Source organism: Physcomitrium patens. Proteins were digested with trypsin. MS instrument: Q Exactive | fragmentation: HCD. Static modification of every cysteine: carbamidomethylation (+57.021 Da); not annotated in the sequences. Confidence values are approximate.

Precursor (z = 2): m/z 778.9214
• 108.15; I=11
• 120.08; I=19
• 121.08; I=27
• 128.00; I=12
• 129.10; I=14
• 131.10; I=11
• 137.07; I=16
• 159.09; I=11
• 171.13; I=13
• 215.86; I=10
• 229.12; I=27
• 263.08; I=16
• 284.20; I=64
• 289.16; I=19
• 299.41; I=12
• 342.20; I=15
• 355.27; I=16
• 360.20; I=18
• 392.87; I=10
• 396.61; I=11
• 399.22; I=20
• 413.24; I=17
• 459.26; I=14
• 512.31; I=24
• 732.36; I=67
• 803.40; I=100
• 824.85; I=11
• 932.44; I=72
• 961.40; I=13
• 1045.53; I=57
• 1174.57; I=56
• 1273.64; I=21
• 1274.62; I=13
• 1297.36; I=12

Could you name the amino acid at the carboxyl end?
It is arginine (R).

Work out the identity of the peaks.
internal VE = 229.12; b3 = 284.20; y3 = 289.16; internal IVE = 342.20; y4 = 360.20; internal GIVE = 399.22; y5 = 459.26; b5 = 512.31; y8 = 732.36; y9 = 803.40; y10 = 932.44; y11 = 1045.53; y12 = 1174.57; y13 = 1273.64

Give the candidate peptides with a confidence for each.
LGIVELEAGTDVAGGR [almost certain, 99%]

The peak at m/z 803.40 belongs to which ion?
The annotation at m/z 803.40 is y9, which stands for the last 9 residues (AGTDVAGGR), charge 1+.

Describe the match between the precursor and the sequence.
Taking 778.9176 as the calculated m/z, the error equals +4.9 ppm.